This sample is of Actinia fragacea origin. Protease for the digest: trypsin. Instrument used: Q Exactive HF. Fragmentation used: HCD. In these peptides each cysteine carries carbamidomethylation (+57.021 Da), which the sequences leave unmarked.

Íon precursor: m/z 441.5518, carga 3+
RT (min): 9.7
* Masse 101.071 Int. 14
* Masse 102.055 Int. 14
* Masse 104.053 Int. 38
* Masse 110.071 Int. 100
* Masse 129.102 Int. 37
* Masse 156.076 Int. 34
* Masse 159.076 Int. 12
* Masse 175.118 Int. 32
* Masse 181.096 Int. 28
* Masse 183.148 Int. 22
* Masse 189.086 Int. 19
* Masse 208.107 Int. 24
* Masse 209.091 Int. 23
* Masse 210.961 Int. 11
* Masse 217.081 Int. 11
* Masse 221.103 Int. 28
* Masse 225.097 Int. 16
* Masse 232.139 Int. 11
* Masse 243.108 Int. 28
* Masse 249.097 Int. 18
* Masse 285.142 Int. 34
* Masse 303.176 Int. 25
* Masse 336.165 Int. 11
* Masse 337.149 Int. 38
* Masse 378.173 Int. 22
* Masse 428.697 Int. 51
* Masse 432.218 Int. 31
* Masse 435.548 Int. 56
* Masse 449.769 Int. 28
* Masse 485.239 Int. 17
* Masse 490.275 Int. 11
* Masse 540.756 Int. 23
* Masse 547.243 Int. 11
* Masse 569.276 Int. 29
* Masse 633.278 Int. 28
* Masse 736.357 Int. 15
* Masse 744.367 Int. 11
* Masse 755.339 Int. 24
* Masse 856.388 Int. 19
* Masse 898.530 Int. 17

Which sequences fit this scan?
QPQLTGEHEQR (confident)

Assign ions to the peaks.
101.071: a1 | 102.055: immonium E | 110.071: immonium H | 159.076: int. TG | 175.118: y1 | 208.107: b2-H2O | 209.091: b2-NH3 | 285.142: y4²⁺ | 303.176: y2 | 336.165: b3-H2O | 337.149: b3-NH3 | 378.173: y6²⁺ | 428.697: y7²⁺ | 432.218: y3 | 435.548: precursor-H2O³⁺ | 485.239: y8²⁺ | 540.756: y9-NH3²⁺ | 569.276: y4 | 736.357: b7-H2O | 755.339: y6 | 856.388: y7

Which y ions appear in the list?
y1, y2, y3, y4, y6, y7 and y8.

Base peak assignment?
The ion immonium H gives the peak at m/z 110.071; it corresponds to the immonium ion of histidine.

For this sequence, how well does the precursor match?
The theoretical value, m/z 441.5531, yields a relative error of -2.9 ppm.

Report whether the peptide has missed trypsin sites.
It has none.